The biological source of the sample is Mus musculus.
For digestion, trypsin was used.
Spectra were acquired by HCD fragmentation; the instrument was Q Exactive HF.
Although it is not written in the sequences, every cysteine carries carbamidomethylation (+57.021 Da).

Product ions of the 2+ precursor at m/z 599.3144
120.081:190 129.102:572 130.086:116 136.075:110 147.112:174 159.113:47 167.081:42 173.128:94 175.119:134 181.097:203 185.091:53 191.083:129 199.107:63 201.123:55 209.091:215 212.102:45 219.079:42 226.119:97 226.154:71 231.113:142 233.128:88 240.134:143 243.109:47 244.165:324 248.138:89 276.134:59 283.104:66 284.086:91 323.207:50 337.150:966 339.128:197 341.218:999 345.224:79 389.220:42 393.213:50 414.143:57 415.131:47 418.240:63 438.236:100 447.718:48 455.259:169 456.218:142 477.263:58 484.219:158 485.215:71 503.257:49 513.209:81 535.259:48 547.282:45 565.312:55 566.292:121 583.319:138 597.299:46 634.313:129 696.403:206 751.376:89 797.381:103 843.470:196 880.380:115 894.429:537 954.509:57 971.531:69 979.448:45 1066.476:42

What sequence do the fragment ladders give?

The precursor ion (m/z 599.3144, charge 2+) has a neutral mass of 1196.614 Da.

The y series is read from the C-terminus and starts from water plus a proton (19.018):
y1 147.112: +128.094 = K
y2 244.165: +97.053 = P
y3 341.218: +97.053 = P
y4 455.259: +114.041 = N
y5 583.319: +128.060 = Q
y6 696.403: +113.084 = L/I
y7 843.470: +147.067 = F
y8 971.531: +128.061 = Q
Going from the last y ion to the whole peptide (MH+): 226.09 = tentatively E + P, order unknown

What the steps support is [226.09 Da]QFLQNPPK; they leave the rest open. L stands for leucine or isoleucine, which have the same mass.

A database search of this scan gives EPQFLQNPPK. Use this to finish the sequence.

EP weighs 226.095, for the gap of 226.09.
Peptide mass: 1196.619 Da (calculated).

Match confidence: 99%
Assignments: 147.112 = y1; 244.165 = y2; 341.218 = y3; 455.259 = y4; 583.319 = y5; 696.403 = y6; 843.470 = y7; 971.531 = y8; 129.102 = y1-H2O; 130.086 = y1-NH3; 226.154 = y2-H2O; 323.207 = y3-H2O; 438.236 = y4-NH3; 566.292 = y5-NH3; 954.509 = y8-NH3; 209.091 = b2-H2O; 337.150 = b3-H2O; 484.219 = b4-H2O; 597.299 = b5-H2O; 199.107 = a2; 212.102 = NP internal; 226.119 = PQ internal; 243.109 = QN internal; 248.138 = QF-CO internal; 276.134 = QF internal; 389.220 = QFL internal; 503.257 = FLQN internal; 120.081 = Imm-F
Likely interfering peptide: QGDMVLEKPYSEATAR [z=3] - 175.119 = y1; 418.240 = y4; 547.282 = y5; 634.313 = y6; 797.381 = y7; 894.429 = y8